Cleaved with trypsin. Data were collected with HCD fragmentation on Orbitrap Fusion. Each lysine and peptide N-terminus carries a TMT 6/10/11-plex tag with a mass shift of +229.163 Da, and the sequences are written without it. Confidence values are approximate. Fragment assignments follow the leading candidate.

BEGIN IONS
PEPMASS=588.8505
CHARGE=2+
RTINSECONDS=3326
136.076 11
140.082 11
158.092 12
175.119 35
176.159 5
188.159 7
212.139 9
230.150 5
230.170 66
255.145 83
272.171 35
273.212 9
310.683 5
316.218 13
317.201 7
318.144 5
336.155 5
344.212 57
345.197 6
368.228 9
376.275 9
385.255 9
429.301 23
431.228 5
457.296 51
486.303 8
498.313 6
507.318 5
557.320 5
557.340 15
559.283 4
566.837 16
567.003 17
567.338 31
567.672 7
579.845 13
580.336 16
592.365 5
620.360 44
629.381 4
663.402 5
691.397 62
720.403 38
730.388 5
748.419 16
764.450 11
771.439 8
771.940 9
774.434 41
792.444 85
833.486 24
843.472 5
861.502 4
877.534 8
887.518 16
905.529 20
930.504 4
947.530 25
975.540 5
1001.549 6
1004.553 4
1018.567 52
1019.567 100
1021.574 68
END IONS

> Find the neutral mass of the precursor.
1175.686 Da, obtained as 2 × (m/z − 1.00728).

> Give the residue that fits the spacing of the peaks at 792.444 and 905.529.
A difference of 113.085 is observed; it matches leucine or isoleucine (L/I), residue mass 113.084.

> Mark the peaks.
- 175.12: y1 +R
- 272.17: y2 +P
- 385.26: y3 +L
- 486.30: y4 +T
- 557.34: y5 +A
- 720.40: y6 +Y
- 833.49: y7 +I
- 344.21: b1 +N
- 457.30: b2 +I
- 620.36: b3 +Y
- 691.40: b4 +A
- 792.44: b5 +T
- 905.53: b6 +L
- 158.09: y1-NH3
- 255.15: y2-NH3
- 368.23: y3-NH3
- 774.43: b5-H2O
- 887.52: b6-H2O
- 316.22: a1
- 429.30: a2
- 592.37: a3
- 663.40: a4
- 764.45: a5
- 877.53: a6
- 579.85: precursor-H2O 2+
- 580.34: precursor-NH3 2+
- 318.14: YAT-H2O internal
- 336.16: YAT internal
- 136.08: Y immonium
- 230.17: tag ion

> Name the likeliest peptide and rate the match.
NIYATLPR [secure, 99%]